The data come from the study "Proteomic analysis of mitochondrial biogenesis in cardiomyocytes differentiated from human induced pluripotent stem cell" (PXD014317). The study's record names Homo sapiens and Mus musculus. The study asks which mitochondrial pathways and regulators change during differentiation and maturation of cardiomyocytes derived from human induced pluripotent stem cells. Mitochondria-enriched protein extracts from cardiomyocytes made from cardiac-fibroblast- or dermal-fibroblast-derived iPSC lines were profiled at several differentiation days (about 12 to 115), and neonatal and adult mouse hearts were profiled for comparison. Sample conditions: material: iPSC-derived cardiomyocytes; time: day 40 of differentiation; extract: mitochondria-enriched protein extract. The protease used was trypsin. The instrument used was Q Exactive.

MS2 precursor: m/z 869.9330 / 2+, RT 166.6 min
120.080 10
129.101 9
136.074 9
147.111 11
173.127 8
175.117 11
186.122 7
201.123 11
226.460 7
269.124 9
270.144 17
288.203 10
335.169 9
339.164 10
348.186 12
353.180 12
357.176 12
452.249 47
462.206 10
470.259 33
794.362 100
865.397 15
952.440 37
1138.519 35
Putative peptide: STVSLIWSAPAYDGGSK
Conf.: 0.90
Other possibilities: none found
Mods: none
Calculated monoisotopic mass: 1737.8574 Da
Matched intensity: 68%
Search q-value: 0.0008
From protein: Titin (TTN, Q8WZ42)
Taxon: Homo sapiens
Observed mass: 1737.851 Da
Residues the ladder does not order: S1-I6, P10-D13, G14-S16
Fragment annotation: y1-H2O (129.101); immonium Y (136.074); y1 (147.111); int. TV-CO (173.127); int. TV (201.123); b3-H2O (270.144); y4 (348.186); b4-H2O (357.176); b5-H2O (470.259); y8 (794.362); y9 (865.397); y10 (952.440); y11 (1138.519)